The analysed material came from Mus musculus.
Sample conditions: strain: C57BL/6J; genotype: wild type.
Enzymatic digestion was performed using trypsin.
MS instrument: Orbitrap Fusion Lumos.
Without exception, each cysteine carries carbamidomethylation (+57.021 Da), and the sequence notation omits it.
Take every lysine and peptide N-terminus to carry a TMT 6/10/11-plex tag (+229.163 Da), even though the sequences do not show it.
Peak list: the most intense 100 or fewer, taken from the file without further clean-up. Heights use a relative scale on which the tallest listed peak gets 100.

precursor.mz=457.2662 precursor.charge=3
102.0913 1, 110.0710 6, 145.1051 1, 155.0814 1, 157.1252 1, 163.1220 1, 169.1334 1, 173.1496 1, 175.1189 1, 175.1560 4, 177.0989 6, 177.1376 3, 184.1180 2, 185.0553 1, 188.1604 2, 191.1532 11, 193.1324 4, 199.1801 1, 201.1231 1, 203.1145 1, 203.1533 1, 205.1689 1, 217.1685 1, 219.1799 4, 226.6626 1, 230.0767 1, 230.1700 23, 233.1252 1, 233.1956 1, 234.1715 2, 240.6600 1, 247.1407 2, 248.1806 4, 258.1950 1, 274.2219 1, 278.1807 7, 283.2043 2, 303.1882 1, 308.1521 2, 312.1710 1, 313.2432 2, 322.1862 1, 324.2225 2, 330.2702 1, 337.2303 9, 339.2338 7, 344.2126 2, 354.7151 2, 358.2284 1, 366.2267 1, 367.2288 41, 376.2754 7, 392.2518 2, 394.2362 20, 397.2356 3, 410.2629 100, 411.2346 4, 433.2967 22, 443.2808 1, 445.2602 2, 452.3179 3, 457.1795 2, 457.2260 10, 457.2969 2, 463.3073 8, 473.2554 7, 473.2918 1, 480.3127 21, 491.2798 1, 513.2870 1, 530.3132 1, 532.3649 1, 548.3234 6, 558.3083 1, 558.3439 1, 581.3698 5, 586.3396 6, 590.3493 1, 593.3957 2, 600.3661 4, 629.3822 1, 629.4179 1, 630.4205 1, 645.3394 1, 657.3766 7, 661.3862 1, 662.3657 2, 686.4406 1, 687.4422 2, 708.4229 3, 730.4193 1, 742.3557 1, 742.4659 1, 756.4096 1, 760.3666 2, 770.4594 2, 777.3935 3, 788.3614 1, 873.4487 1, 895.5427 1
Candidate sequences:
1. HLLDNDGK, probability 99%
PTMs: only the fixed ones
Molecular formula: C54[13C]8H102N14[15N]2O18
Calculated mass: 1368.7767 Da
Error: +0.0 ppm
Share of listed intensity explained: 35%
Backbone bonds with an ion: 7 of 7
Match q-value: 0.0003
Protein's organism: Mus musculus
Peak annotations:
  376.2754 y1
  433.2967 y2
  548.3234 y3
  662.3657 y4
  777.3935 y5
  367.2288 b1
  184.1180 b1^2
  480.3127 b2
  240.6600 b2^2
  593.3957 b3
  708.4229 b4
  354.7151 b4^2
  530.3132 y3-H2O
  645.3394 y4-NH3
  760.3666 y5-NH3
  873.4487 y6-NH3
  339.2338 a1
  452.3179 a2
  110.0710 imm. H
  230.1700 tag ion